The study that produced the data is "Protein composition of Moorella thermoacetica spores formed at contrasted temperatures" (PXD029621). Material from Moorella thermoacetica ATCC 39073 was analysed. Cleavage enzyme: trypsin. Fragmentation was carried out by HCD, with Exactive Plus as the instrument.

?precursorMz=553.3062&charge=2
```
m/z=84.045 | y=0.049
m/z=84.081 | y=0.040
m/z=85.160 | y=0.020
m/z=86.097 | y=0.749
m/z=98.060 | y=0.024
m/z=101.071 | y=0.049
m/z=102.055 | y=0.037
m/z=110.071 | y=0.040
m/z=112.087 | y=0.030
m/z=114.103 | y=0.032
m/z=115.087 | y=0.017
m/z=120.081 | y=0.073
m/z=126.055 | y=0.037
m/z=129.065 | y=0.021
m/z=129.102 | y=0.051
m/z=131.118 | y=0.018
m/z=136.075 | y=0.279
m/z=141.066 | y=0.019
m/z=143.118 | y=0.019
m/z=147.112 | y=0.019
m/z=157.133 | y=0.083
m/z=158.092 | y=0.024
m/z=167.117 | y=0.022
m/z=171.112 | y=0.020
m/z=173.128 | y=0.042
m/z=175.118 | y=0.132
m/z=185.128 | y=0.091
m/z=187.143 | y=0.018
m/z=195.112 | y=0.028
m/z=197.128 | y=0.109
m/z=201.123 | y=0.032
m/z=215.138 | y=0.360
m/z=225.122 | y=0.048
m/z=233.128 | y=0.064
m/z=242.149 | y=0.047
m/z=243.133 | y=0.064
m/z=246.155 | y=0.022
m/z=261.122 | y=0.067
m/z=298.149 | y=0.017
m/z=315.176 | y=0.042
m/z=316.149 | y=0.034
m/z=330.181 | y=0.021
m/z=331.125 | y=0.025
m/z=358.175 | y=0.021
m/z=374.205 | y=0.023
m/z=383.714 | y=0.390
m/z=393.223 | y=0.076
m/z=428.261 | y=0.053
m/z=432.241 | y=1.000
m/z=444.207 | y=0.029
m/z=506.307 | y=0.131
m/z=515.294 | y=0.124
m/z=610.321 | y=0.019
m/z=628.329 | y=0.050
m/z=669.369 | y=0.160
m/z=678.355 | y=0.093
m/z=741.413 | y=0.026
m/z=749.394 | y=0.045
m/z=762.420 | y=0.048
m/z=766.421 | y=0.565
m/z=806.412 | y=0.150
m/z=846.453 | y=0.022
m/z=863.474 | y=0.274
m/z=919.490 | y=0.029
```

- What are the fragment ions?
  175.118 y1, 246.155 y2, 393.223 y3, 506.307 y4, 669.369 y5, 766.421 y6, 383.714 y6²⁺, 863.474 y7, 432.241 y7²⁺, 243.133 b2, 158.092 y1-NH3, 749.394 y6-NH3, 846.453 y7-NH3, 225.122 b2-H2O, 102.055 a1, 215.138 a2, 167.117 internal PP-CO, 195.112 internal PP, 233.128 internal PY-CO, 261.122 internal PY, 358.175 internal PPY, 374.205 internal PYL, 84.045 imm. E-H2O, 86.097 imm. L/I, 112.087 imm. R-NH3, 120.081 imm. F, 136.075 imm. Y

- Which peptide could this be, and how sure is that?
  ELPPYLFAR, probability 99%

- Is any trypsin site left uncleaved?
  None present.

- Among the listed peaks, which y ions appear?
  y1, y2, y3, y4, y5, y6 and y7.